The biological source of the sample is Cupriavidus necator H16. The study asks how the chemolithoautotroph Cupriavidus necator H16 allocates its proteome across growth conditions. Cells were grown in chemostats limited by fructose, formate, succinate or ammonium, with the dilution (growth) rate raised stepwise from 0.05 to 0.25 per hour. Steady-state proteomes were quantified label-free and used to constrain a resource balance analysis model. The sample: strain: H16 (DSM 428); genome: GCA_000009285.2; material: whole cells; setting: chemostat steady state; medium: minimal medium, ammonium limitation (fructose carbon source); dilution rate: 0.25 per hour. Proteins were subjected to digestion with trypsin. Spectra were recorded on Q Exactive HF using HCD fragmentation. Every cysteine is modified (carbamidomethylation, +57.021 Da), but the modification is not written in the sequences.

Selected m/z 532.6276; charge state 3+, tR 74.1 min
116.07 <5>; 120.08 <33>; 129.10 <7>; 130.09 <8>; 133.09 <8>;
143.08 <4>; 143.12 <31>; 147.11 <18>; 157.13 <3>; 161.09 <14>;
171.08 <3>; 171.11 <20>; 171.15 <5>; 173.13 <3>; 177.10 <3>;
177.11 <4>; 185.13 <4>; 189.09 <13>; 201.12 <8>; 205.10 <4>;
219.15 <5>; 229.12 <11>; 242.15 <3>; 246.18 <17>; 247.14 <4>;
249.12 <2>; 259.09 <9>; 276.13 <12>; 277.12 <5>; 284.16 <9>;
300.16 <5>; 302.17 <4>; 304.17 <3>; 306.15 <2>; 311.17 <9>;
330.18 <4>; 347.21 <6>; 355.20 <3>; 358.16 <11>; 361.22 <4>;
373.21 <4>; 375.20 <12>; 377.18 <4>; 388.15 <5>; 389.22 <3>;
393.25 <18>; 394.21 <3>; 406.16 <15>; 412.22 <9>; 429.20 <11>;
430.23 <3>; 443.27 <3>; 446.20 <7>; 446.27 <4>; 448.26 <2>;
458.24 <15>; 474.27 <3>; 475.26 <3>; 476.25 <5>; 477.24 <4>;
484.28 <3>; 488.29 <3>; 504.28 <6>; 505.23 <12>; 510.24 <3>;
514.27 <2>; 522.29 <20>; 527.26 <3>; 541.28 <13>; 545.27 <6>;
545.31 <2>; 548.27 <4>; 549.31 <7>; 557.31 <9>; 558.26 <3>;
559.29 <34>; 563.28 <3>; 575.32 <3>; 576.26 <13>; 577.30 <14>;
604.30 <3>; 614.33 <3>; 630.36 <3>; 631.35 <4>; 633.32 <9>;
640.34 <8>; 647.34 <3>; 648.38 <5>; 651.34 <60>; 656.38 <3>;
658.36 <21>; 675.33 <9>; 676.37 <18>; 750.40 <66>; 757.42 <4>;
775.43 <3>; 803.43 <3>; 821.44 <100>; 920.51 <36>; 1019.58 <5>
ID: TSIAGFVVAVEEFVK [very strong]
PTMs: none | Elemental formula: C75H118N16O22 | Calculated mass: 1594.8607 Da | Precursor error: +0.2 ppm | Explained intensity: 79% | Cleavages seen: 13 of 14 | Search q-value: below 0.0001 | Source protein: Succinyl-diaminopimelate desuccinylase (dapE, Q0KA02) | Residues: 110-124 | Protein's organism: Cupriavidus necator | Measured neutral mass: 1594.861 Da
Peak assignments: y_1 at 147.11 | y_2 at 246.18 | y_3 at 393.25 | y_4 at 522.29 | y_5 at 651.34 | y_6 at 750.40 | y_7 at 821.44 | y_8 at 920.51 | y_9 at 1019.58 | b_2 at 189.09 | b_3 at 302.17 | b_4 at 373.21 | b_5 at 430.23 | b_6 at 577.30 | b_7 at 676.37 | b_8 at 775.43 | y_1-H2O at 129.10 | y_1-NH3 at 130.09 | y_4-H2O at 504.28 | y_5-H2O at 633.32 | y_7-H2O at 803.43 | b_2-H2O at 171.08 | b_3-H2O at 284.16 | b_4-H2O at 355.20 | b_5-H2O at 412.22 | b_6-H2O at 559.29 | b_7-H2O at 658.36 | b_8-H2O at 757.42 | a_2 at 161.09 | a_6 at 549.31 | a_7 at 648.38 | VA-CO internal at 143.12 | IA-CO internal at 157.13 | VA internal at 171.11 | SI-CO internal at 173.13 | GF-CO internal at 177.10 | IA internal at 185.13 | SI internal at 201.12 | GF internal at 205.10 | FV-CO internal at 219.15 | VE internal at 229.12 | IAG internal at 242.15 | FV internal at 247.14 | EF-CO internal at 249.12 | EE internal at 259.09 | AGF internal at 276.13 | EF internal at 277.12 | AVE internal at 300.16 | GFV internal at 304.17 | VEE internal at 358.16 | AGFV internal at 375.20 | EEF-H2O internal at 388.15 | IAGF internal at 389.22 | EEF internal at 406.16 | AVEE internal at 429.20 | VEEF internal at 505.23 | imm F at 120.08